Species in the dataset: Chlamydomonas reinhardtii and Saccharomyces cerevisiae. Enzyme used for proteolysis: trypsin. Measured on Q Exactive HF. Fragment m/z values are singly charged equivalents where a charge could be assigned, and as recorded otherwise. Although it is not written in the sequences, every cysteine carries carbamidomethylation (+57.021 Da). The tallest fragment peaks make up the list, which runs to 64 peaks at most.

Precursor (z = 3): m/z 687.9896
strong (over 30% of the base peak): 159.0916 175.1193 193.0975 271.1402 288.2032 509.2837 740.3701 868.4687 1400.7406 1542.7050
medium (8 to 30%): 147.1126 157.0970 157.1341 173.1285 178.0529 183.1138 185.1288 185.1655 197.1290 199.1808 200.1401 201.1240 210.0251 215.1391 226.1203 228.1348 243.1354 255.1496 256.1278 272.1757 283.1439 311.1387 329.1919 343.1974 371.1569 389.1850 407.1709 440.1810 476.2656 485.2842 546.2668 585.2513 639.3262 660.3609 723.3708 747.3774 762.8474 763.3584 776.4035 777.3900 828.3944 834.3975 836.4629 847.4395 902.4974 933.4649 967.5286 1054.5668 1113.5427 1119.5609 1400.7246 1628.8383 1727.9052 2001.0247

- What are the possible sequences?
  GYWIEEDDSVKTYFPGR, probability 99%

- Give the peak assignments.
  y1 at 175.1193; y3 at 329.1919; y4 at 476.2656; y5 at 639.3262; y6 at 740.3701; y7 at 868.4687; y8 at 967.5286; y9 at 1054.5668; y13 at 1542.7050; y14²⁺ at 828.3944; b3 at 407.1709; y13-H2O²⁺ at 762.8474; a2 at 193.0975; immonium W at 159.0916

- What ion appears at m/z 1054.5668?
  For m/z 1054.5668, the assignment is y9: the last 9 residues (SVKTYFPGR), charge 1+.

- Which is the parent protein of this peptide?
  Phenylalanine--tRNA ligase beta subunit (FRS1, P15624, Saccharomyces cerevisiae), residues 531 to 547.